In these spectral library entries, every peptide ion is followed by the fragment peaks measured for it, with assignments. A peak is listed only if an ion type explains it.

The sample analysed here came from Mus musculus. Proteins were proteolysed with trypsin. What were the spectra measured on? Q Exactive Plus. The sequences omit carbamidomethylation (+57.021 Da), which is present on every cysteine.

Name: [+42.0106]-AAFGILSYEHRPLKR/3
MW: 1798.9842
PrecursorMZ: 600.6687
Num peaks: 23
136.076 7 immonium Y
175.119 23 y1
185.092 14 b2
191.118 8 int AF-CO
201.124 3 int LS
219.114 4 int AF
276.134 7 int AFG
304.165 6 a3
332.160 11 b3
389.181 15 b4
403.760 7 y6++
513.353 7 y4
549.812 5 y8++
584.815 4 y9-NH3++
593.328 31 y9++
641.363 3 y10-NH3++
649.870 56 y10++
697.900 3 y11-NH3++
706.411 20 y11++
726.411 10 y12-NH3++
734.923 100 y12++
808.458 29 y13++
843.977 9 y14++
Estimated confidence: 0.99

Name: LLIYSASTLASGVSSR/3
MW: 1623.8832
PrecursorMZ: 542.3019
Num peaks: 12
136.076 42 immonium Y
175.119 33 y1
199.180 57 a2
227.175 51 b2
349.183 28 y3
448.249 14 y4
505.272 58 y5
592.304 100 y6
645.333 12 y7-H2O
661.395 12 b6
663.341 91 y7
776.425 18 y8
Estimated confidence: 0.99

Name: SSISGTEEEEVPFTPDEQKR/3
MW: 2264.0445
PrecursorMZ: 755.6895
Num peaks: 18
175.072 7 b2
175.119 12 y1
270.144 10 b3-H2O
288.155 7 b3
346.175 6 int PFT
386.702 9 y6++
559.288 18 y9++
560.313 7 y4
598.285 6 int PDEQK
675.349 7 y5
772.398 27 y6
873.447 6 y7
980.464 6 y17-H2O++
989.458 13 y17++
1020.509 8 y8
1100.557 5 y9-NH3
1117.563 100 y9
1216.627 6 y10
Estimated confidence: 0.99

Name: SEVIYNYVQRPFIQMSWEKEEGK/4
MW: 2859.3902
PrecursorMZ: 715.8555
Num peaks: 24
204.134 9 y2
217.082 100 b2
316.149 43 b3
333.176 6 y3
391.196 6 int IYN
441.174 9 int YNY
462.218 10 y4
590.310 10 y5
719.355 12 y6
811.391 10 y19+++
882.931 7 y14++
905.429 13 y7
938.460 10 y15-NH3++
946.967 17 y15++
992.469 16 y8
996.503 34 y16++
1078.034 30 y17++
1123.507 15 y9
1126.535 8 y18-NH3++
1135.052 33 y18++
1208.069 5 y19-NH3++
1216.596 29 y19++
1251.571 4 y10
1608.767 5 y13
Estimated confidence: 0.99

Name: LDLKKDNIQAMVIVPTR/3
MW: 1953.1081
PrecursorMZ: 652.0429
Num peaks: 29
175.091 5 int AM-CO
175.119 17 y1
185.165 10 int VI-CO
201.123 17 a2
203.085 6 int AM
213.161 10 int VI
229.119 22 b2
230.078 5 int DN
242.186 5 int LK
342.725 6 y6++
356.193 24 y3-NH3
373.220 42 y3
472.289 45 y4
534.814 6 b9++
561.322 5 b10-H2O++
561.815 8 b10-NH3++
568.345 7 y5-NH3
570.326 8 b10++
585.373 100 y5
627.330 5 b11-NH3++
684.440 73 y6
810.440 6 b7-NH3
815.480 60 y7
827.466 11 b7
863.508 5 y15++
886.520 75 y8
940.550 9 b8
997.556 6 y9-NH3
1014.584 18 y9
Estimated confidence: 0.99